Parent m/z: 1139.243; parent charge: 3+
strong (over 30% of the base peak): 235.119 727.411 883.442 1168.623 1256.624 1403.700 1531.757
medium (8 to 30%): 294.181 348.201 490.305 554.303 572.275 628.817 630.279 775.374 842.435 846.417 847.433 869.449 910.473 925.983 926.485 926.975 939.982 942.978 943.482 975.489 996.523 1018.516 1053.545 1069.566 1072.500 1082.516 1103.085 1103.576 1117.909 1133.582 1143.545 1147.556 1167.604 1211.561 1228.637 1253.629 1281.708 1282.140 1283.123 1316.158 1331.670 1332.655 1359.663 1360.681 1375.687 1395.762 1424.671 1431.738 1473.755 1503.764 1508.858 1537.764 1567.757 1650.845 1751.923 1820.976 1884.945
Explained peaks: 294.181 is y2; 554.303 is y4; 910.473 is y8; 1082.516 is y10; 1211.561 is y11; 1424.671 is y13; 1537.764 is y14; 1650.845 is y15; 1884.945 is y17; 942.978 is y17^2; 775.374 is b7; 846.417 is b8; 1072.500 is b10; 1143.545 is b11; 572.275 is b11^2; 1256.624 is b12; 628.817 is b12^2; 1403.700 is b13; 1531.757 is b14; 883.442 is b16^2; 939.982 is b17^2; 996.523 is b18^2; 1053.545 is b19^2; 1103.085 is b20^2; 1167.604 is b21^2; 1253.629 is b23^2; 1282.140 is b24^2; 1331.670 is b25^2; 490.305 is y4-64; 1018.516 is y10-64; 1360.681 is y13-64; 1473.755 is y14-64; 1228.637 is a12; 1503.764 is a14; 1117.909 is precursor-64^3; 1133.582 is precursor-17^3; 235.119 is internal-PH; 348.201 is internal-PHL; 943.482 is y17^2 M+1
Best match: VGGERFEAPEALFQPHLINVEGDGVAEM[Oxidation]LFK 0.99
Modifications: oxidation on M28 | Formula: C154H235N39O47S | Calculated mass: 3414.6918 Da | Matched intensity: 64% | Bond coverage: 18 of 30 | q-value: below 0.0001 | Protein match: Actin-related protein 2 (DPMN_071390, A0A9D3Z2V3)

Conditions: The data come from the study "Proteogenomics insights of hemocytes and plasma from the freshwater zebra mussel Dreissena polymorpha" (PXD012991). Derived from Dreissena polymorpha. Protein digestion was performed with trypsin. Instrument = Q Exactive.